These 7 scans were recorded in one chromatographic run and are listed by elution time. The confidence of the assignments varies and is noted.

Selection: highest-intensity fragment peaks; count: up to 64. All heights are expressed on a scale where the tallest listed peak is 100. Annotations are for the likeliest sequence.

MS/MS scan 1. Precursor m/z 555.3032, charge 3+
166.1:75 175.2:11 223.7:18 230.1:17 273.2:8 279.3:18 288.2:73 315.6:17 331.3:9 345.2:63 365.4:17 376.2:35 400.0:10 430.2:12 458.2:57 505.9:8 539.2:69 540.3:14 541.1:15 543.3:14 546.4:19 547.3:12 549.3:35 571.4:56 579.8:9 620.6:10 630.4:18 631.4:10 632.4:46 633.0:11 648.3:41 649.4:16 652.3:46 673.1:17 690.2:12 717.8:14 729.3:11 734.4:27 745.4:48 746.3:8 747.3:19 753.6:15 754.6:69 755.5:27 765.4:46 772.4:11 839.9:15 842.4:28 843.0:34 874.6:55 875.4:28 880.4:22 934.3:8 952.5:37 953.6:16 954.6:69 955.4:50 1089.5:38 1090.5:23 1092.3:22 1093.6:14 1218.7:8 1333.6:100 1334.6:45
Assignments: 166.1 y2 2+; 175.2 y1; 223.7 y3 2+; 288.2 y4 2+; 331.3 y2; 549.3 prec-H2O 3+; 630.4 b4-H2O; 633.0 y10 2+; 648.3 b4; 649.4 b4 isotope; 673.1 y5-NH3; 690.2 y5; 729.3 b5-H2O; 745.4 b11 2+; 747.3 b5; 1089.5 b8; 1090.5 b8 isotope; 1218.7 b9; 1333.6 b10; 1334.6 b10 isotope
Possible peptides:
1) [TMT6plex]-GIFTVQVDEN[Deamidated]RR: 98%
Chemical formula: C69[13C]4H119N20[15N]O23; Residues whose order the peaks leave open: G1-I2, F3-T4, Q6-V7

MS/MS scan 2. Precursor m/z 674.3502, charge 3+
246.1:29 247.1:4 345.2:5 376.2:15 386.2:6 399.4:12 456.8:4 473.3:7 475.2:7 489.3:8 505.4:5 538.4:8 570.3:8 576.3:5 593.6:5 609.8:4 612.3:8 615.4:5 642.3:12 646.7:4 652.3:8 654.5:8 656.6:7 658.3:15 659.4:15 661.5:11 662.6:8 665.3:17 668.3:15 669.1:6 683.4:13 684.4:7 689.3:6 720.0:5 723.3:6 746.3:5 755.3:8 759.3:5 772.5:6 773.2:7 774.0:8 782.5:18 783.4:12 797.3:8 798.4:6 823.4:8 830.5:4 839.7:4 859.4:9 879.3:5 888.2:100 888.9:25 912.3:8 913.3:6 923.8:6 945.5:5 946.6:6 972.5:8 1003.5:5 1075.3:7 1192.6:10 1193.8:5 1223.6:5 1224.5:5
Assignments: 246.1 y2; 399.4 y7 2+; 456.8 y8 2+; 475.2 y4; 538.4 y9 2+; 570.3 b4; 612.3 y5 or b9 2+; 668.3 prec-H2O 3+; 683.4 b5; 684.4 b5 isotope; 723.3 y6-NH3; 782.5 b6; 797.3 y7; 888.2 b14 2+; 912.3 y8; 945.5 b7; 1223.6 b9; 1224.5 b9 isotope
Possible peptides:
1) [TMT6plex]-LVGAIVYYDGQHNDAR picked at isotope +1: 90%
Chemical formula: C87[13C]4H139N24[15N]O27; Residues whose order the peaks leave open: L1-A4, G10-H12, N13-D14, A15-R16

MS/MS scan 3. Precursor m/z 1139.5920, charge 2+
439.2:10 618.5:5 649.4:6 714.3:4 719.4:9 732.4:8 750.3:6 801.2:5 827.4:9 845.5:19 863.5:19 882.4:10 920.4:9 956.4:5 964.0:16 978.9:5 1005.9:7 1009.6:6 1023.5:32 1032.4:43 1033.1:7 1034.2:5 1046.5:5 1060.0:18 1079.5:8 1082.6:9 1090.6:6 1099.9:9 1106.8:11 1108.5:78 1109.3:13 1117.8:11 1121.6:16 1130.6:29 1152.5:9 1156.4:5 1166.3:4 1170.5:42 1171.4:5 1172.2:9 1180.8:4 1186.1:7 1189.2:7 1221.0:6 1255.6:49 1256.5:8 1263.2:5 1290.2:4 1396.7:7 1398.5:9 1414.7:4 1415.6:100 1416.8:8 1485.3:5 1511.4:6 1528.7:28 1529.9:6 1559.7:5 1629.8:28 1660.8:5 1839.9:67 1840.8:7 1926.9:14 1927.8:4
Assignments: 439.2 b4; 618.5 y4; 649.4 b6; 719.4 y5; 732.4 b7-H2O; 750.3 b7; 845.5 b8-H2O; 863.5 b8; 882.4 y6; 920.4 y14 2+; 964.0 y15 2+; 1023.5 b9; 1032.4 y16 2+; 1090.6 y8-H2O; 1108.5 y8; 1109.3 y8 isotope; 1130.6 prec-H2O 2+; 1152.5 b10-H2O; 1170.5 b10; 1171.4 b10 isotope; 1255.6 y9; 1256.5 y9 isotope; 1396.7 b12; 1398.5 y10-NH3; 1415.6 y10; 1416.8 y10 isotope; 1528.7 y11; 1559.7 b13; 1629.8 y12; 1660.8 b14; 1839.9 y14; 1840.8 y14 isotope; 1926.9 y15; 1927.8 y15 isotope
Possible peptides:
1) ITHSPLTIC[Carbamidomethyl]FPEYTGANK[TMT6plex]: 99%
Chemical formula: C100[13C]4H161N24[15N]O30S; Residues whose order the peaks leave open: I1-T2, P5-L6, P11-E12, G15-K18

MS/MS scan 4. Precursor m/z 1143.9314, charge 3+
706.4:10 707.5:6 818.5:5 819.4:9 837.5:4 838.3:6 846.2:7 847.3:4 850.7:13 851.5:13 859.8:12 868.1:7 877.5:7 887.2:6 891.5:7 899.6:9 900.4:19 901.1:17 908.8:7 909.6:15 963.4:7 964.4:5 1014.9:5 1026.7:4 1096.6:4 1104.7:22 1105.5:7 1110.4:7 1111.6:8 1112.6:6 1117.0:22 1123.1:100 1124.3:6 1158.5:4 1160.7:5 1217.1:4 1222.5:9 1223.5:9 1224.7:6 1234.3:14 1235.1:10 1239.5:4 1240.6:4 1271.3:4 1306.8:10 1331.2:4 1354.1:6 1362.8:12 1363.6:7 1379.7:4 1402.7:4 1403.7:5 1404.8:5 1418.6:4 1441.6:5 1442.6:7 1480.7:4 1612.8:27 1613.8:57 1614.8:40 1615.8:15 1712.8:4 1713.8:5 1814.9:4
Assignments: no assignments
Possible peptides: unassigned

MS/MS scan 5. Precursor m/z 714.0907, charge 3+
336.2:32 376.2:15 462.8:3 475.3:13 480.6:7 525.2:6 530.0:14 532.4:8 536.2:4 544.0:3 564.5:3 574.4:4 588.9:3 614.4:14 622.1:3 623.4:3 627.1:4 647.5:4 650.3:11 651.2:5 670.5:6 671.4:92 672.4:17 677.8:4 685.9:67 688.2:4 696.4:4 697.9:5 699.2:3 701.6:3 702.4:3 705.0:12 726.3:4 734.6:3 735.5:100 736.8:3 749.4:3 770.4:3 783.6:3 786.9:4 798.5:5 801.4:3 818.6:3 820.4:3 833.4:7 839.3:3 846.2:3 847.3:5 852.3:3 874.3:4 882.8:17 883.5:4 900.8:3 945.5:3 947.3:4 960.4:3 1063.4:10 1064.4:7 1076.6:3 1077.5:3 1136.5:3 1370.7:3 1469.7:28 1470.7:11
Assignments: 336.2 y4 2+; 376.2 y1; 475.3 y2; 525.2 b5; 574.4 y3; 614.4 y9-H2O 2+; 623.4 y9 2+; 650.3 b12 2+; 671.4 y4; 672.4 y4 isotope; 685.9 b13 2+; 726.3 b14-H2O 2+; 735.5 b14 2+; 798.5 b8; 833.4 b16 2+; 882.8 b17 2+; 1136.5 b11; 1370.7 b13; 1469.7 b14; 1470.7 b14 isotope
Possible peptides:
1) VLQALGSEPIQYAVPVVK[TMT6plex]: 99%
Chemical formula: C97[13C]4H167N22[15N]O27; Residues whose order the peaks leave open: V1-L5, G6-E8, I10-Q11

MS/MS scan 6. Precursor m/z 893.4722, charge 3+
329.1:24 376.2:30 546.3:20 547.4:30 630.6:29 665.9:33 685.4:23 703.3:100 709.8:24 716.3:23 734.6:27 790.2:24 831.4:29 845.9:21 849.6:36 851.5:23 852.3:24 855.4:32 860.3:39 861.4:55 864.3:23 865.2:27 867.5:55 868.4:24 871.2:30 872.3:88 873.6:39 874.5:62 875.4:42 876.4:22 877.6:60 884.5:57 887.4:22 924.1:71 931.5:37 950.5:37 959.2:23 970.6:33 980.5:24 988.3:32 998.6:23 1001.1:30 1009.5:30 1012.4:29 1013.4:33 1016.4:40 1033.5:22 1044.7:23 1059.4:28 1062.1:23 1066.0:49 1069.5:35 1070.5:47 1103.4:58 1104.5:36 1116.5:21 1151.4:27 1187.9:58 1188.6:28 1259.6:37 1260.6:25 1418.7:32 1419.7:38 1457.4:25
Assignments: 376.2 y1; 546.3 y7 2+; 665.9 y10 2+; 685.4 b4; 703.3 y4; 709.8 b11 2+; 831.4 y5; 867.5 b14 2+; 924.1 b15 2+; 988.3 b16 2+; 1016.4 b7; 1103.4 b8 or y18 2+; 1151.4 b19 2+; 1259.6 y9; 1260.6 y9 isotope; 1418.7 b11
Possible peptides:
1) [TMT6plex]-NEIVTETSPFAPAFLQPDDK[TMT6plex] picked at isotope +1: 90%
Chemical formula: C116[13C]8H191N25[15N]2O38; Residues whose order the peaks leave open: N1-V4, T5-T7, S8-F10, P12-A13, P17-D19

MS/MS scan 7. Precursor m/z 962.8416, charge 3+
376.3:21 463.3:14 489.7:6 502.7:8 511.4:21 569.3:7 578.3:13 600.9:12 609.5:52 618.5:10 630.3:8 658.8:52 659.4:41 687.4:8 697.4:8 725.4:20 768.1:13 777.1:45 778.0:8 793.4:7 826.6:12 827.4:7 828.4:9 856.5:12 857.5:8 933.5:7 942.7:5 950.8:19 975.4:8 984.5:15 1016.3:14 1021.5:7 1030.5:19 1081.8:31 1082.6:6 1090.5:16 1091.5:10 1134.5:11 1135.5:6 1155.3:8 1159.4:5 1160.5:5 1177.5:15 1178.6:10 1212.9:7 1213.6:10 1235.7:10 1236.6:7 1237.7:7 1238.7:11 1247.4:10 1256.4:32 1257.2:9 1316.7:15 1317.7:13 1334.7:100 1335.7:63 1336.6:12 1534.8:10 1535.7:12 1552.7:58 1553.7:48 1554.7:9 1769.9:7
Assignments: 376.3 y1; 463.3 y2; 511.4 b7 2+; 578.3 y3; 618.5 b9 2+; 630.3 b4; 658.8 b10-H2O 2+; 725.4 y4; 768.1 y11-H2O 2+; 777.1 y11 2+; 793.4 b5; 826.6 y12 2+; 828.4 b13-H2O 2+; 856.5 y5; 857.5 y5 isotope; 984.5 y6; 1016.3 b16 2+; 1021.5 b7; 1081.8 b17 2+; 1134.5 b8; 1135.5 b8 isotope; 1155.3 b18 2+; 1212.9 b19 2+; 1213.6 y8; 1235.7 b9; 1236.6 b9 isotope; 1256.4 b20 2+; 1316.7 b10-H2O; 1317.7 b10-H2O isotope; 1334.7 b10; 1335.7 b10 isotope; 1534.8 y11-H2O; 1552.7 y11; 1553.7 y11 isotope
Possible peptides:
1) [TMT6plex]-GSQQYR[Deamidated]ALTVPELTQQMFDSK[TMT6plex]: 90%
Chemical formula: C121[13C]8H206N30[15N]2O40S; Residues whose order the peaks leave open: G1-Q4, R6-A7, P11-L13, T14-Q15

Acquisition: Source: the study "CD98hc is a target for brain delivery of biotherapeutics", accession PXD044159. Sample: Homo sapiens. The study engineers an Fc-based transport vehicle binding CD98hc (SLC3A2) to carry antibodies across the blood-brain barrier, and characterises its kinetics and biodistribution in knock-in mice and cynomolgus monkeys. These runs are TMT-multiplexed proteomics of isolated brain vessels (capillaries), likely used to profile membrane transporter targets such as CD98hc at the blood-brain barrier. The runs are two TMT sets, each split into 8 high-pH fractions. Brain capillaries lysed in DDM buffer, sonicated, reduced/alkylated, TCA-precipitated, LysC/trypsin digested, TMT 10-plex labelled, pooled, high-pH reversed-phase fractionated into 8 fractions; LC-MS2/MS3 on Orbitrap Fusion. Proteins were subjected to digestion with trypsin. The peptide ions were fragmented by CID; the mass spectrometer was Orbitrap Fusion. Fragments were measured at unit resolution, so match them within 0.5 m/z.